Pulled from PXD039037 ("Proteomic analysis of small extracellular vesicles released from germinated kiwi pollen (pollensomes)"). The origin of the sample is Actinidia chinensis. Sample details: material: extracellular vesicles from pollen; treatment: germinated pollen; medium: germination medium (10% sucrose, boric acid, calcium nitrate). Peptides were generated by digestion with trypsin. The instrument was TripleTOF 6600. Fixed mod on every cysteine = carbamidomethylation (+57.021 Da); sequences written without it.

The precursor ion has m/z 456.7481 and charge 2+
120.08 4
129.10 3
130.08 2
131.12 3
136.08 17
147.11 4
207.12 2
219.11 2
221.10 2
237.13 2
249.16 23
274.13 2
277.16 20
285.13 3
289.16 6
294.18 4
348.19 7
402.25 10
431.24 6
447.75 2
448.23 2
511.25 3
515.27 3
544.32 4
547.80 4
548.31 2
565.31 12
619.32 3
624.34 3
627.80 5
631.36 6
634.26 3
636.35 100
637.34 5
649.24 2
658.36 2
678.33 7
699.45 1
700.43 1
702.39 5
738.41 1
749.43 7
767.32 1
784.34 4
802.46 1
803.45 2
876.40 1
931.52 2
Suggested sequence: YIAYLGGR
Match confidence: 0.98
Precursor error: -5.3 ppm | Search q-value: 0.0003 | Observed mass: 911.482 Da | Order taken from the database: G6-R8
Ions assigned:
120.08 4 ?
129.10 3 ?
130.08 2 ?
131.12 3 ?
136.08 17 Y immonium
147.11 4 ?
207.12 2 ?
219.11 2 ?
221.10 2 ?
237.13 2 ?
249.16 23 a2
274.13 2 ?
277.16 20 b2
285.13 3 ?
289.16 6 y3
294.18 4 ?
348.19 7 b3
402.25 10 y4
431.24 6 ?
447.75 2 parent-H2O²⁺
448.23 2 parent-NH3²⁺
511.25 3 b4
515.27 3 ?
544.32 4 ?
547.80 4 ?
548.31 2 ?
565.31 12 y5
619.32 3 y6-NH3
624.34 3 b5
627.80 5 ?
631.36 6 ?
634.26 3 ?
636.35 100 y6
637.34 5 ?
649.24 2 ?
658.36 2 ?
678.33 7 ?
699.45 1 ?
700.43 1 ?
702.39 5 ?
738.41 1 ?
749.43 7 y7
767.32 1 ?
784.34 4 ?
802.46 1 ?
803.45 2 ?
876.40 1 ?
931.52 2 ?